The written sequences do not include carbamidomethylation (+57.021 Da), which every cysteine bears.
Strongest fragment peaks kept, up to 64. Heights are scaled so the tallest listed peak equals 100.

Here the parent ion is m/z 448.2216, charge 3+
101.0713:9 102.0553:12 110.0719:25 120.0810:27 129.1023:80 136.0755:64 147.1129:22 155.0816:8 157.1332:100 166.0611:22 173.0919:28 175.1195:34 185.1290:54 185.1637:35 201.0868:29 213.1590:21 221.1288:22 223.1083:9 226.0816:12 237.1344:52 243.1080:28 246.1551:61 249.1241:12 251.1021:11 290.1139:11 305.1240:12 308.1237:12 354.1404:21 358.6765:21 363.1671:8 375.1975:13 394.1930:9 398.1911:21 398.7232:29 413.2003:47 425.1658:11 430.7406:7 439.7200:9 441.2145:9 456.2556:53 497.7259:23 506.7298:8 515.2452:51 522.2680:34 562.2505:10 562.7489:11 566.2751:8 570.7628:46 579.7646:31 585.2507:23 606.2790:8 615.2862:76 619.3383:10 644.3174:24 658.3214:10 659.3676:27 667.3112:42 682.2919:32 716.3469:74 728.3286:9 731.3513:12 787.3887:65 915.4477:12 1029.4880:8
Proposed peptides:
  IAENQAGHFEAR | 99%
PTMs: none; Formula: C57H87N19O19; Calculated monoisotopic mass: 1341.6426 Da; Precursor mass error: +0.3 ppm; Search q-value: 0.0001; Source protein: Titin (PSYICH_LOCUS13344, A0A9P0D1M7); Position in protein: 1682-1693; Protein's organism: Psylliodes chrysocephalus; Measured neutral mass: 1341.643 Da
Labelled peaks: a2+ = 157.1332, y11++ = 615.2862, y6+ = 716.3469, y7+ = 787.3887, y2+ = 246.1551, b2+ = 185.1290, y9++ = 515.2452, y10-H2O++ = 570.7628, b7-NH3+ = 667.3112, y1+ = 175.1195, y4+ = 522.2680, y10++ = 579.7646, internal-AE = 201.0868, internal-AE-CO = 173.0919, internal-NQ = 243.1080, F immonium = 120.0810, H immonium = 110.0719, y6++ = 358.6765, y3+ = 375.1975, y8+ = 915.4477, E immonium = 102.0553, Q immonium = 101.0713, y7++ = 394.1930, y9-NH3++ = 506.7298, y11-H2O++ = 606.2790, y9+ = 1029.4880

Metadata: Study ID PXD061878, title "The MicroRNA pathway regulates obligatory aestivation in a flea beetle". Biological source: Psylliodes chrysocephalus. Sample conditions: material: whole body, adult females (pool of 4). The enzyme used for digestion was trypsin. MS instrument: Q Exactive | fragmentation: HCD.